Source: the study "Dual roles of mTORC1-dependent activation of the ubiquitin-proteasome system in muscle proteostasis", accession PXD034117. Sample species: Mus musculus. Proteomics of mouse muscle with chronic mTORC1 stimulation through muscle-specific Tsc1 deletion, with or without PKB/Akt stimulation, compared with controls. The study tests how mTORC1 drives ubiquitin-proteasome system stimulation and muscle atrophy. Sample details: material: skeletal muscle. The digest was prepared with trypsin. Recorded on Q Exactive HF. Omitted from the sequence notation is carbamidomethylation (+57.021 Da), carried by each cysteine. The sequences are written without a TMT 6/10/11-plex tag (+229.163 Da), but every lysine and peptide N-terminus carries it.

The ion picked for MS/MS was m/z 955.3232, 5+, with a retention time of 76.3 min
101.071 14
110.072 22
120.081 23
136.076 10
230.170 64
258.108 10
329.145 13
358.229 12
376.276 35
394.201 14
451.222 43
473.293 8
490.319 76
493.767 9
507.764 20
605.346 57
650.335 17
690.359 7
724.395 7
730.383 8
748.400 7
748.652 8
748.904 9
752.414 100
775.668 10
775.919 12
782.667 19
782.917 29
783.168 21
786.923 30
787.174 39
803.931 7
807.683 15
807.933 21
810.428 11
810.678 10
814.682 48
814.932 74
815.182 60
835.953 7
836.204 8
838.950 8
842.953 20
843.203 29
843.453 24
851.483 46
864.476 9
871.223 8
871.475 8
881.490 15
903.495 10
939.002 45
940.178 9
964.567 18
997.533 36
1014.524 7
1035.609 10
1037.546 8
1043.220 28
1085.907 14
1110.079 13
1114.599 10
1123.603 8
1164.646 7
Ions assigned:
376.276: y1 +K
490.319: y2 +N
605.346: y3 +D
752.414: y4 +F
851.483: y5 +V
964.567: y6 +L
1035.609: y7 +A
1164.646: y8 +E
358.229: b1 +Q
650.335: b3 +YE
394.201: b4++ +H
451.222: b5++ +N
1014.524: b6 +I
507.764: b6++
881.490: b10++
473.293: y2-NH3
329.145: int QEA
101.071: Q immonium
110.072: H immonium
120.081: F immonium
136.076: Y immonium
230.170: intact tag
Possible peptides:
  QYEHNIINYKNNIDKLEGDHQLIQEALVFDNK (high)
PTMs: only the fixed ones
Elemental formula: C203[13C]16H343N51[15N]4O63
Calculated monoisotopic mass: 4771.5745 Da
Precursor mass error: +1.1 ppm
Protein's organism: Mus musculus
Order taken from the database: Y2-E3, I7-K10, N11-Q24